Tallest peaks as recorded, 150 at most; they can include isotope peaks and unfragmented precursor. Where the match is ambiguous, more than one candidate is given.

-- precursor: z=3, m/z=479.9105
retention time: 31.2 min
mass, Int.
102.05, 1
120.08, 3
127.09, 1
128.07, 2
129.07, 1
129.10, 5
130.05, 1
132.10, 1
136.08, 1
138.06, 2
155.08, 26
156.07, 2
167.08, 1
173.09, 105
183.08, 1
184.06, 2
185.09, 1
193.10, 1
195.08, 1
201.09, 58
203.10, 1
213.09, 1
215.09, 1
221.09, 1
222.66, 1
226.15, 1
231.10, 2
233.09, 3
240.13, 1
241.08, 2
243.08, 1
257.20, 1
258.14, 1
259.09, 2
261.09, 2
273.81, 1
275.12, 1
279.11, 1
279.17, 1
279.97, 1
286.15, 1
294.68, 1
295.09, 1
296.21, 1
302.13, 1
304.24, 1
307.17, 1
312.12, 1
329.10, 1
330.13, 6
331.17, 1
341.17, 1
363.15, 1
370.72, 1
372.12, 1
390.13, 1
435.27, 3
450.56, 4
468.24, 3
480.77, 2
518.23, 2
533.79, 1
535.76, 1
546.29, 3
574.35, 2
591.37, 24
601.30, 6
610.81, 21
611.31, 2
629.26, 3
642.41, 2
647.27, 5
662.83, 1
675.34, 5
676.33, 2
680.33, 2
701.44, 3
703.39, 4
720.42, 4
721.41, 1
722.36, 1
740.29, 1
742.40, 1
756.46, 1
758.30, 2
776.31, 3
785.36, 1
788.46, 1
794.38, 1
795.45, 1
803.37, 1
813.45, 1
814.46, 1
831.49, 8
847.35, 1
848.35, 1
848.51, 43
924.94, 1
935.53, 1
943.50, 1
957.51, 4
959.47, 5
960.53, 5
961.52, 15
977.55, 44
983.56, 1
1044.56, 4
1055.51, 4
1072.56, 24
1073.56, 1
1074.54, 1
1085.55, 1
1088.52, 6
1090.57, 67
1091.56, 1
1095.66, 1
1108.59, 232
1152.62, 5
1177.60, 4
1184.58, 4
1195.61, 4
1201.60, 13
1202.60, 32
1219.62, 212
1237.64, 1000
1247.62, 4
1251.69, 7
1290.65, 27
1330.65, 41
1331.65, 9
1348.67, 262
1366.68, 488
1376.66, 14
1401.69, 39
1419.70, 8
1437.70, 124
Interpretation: AEEMEKERRLF
How sure: 99%
Mods: none
Calculated monoisotopic mass: 1436.7082 Da
Precursor mass error: +1.0 ppm
Explained intensity: 82%
Precursor neutral mass: 1436.710 Da
Order not fixed by the main ion series: L10-F11
Matched peaks: y2 279.17, y3 435.27, y4 591.37, y5 720.42, y6 848.51, y7 977.55, y8 1108.59, y9 1237.64, y10 1366.68, b2 201.09, b3 330.13, b7 847.35, y4-NH3 574.35, y5-NH3 703.39, y6-NH3 831.49, y7-NH3 960.53, y8-NH3^2 546.29, y9-H2O 1219.62, y9-NH3^2 610.81, y10-H2O 1348.67, b2-H2O 183.08, b3-H2O 312.12, a2 173.09, a3 302.13, EE-CO internal 231.10, EM-CO internal 233.09, EK-H2O internal 240.13, EE-H2O internal 241.08, EM-H2O internal 243.08, EK internal 258.14, EE internal 259.09, EM internal 261.09, ER internal 286.15, EEM-H2O internal 372.12, EEM internal 390.13, EMEK internal 518.23, E immonium 102.05, F immonium 120.08, y9-NH3^2 isotope 611.31, b7 isotope 848.35

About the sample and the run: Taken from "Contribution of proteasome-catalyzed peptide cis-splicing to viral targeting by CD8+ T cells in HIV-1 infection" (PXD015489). The sample under study is from Homo sapiens. The sample: strain: C8166; material: T cell line cells; treatment: uninfected; extract: HLA class I-bound peptides (W6/32 immunoprecipitation). The peptides were not produced by a protease digestion step. The data come from Orbitrap Fusion Lumos.